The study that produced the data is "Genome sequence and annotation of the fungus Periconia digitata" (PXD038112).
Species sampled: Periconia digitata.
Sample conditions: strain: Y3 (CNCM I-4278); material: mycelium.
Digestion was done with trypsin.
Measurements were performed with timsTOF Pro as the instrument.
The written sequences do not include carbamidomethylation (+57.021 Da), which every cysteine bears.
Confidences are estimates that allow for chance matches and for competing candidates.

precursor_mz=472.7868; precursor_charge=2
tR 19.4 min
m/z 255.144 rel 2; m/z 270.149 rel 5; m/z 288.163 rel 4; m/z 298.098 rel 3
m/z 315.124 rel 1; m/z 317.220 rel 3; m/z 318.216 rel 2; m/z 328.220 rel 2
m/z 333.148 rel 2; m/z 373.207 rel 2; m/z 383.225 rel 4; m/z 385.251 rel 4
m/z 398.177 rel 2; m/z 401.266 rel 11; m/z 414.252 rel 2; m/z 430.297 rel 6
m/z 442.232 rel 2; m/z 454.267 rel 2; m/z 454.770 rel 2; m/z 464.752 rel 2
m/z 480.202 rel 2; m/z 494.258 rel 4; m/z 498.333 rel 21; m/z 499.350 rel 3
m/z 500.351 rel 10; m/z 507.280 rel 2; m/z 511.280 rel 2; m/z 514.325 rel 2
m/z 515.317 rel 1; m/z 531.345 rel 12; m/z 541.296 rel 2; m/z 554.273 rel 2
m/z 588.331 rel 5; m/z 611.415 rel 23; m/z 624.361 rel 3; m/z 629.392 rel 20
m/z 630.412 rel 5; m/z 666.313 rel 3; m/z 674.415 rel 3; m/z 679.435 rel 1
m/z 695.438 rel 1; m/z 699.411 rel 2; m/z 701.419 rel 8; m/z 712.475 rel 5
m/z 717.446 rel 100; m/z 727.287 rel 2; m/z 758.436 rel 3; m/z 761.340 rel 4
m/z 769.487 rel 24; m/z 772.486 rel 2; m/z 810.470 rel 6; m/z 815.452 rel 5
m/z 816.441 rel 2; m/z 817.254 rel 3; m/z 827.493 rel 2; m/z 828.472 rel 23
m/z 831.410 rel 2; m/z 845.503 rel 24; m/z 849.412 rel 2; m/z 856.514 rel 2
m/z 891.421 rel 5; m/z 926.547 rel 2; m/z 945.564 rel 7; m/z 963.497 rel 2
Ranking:
1. VQSVTILGK [0.99]
Mods: none | Mass error: -11.8 ppm | Intensity explained: 43% | Backbone bonds with an ion: 6 of 8 | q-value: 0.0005 | From protein: Mannose-1-phosphate guanyltransferase (PDIGIT_LOCUS3410, A0A9W4U8L5) | Position in protein: 476-484 | Order not shown by the fragments: L7-K9
Fragment ions:
m/z 317.220: y3
m/z 430.297: y4
m/z 531.345: y5
m/z 630.412: y6
m/z 717.446: y7
m/z 845.503: y8
m/z 514.325: y5-NH3
m/z 827.493: y8-H2O
m/z 828.472: y8-NH3
m/z 414.252: y8-H2O^2
m/z 328.220: int. TIL
Likely interfering peptide: SSGTIIIPR, 2+, precursor 472.28. Ions: y3 385.251, y4 498.333, y5 611.415, y7 769.487, y8 856.514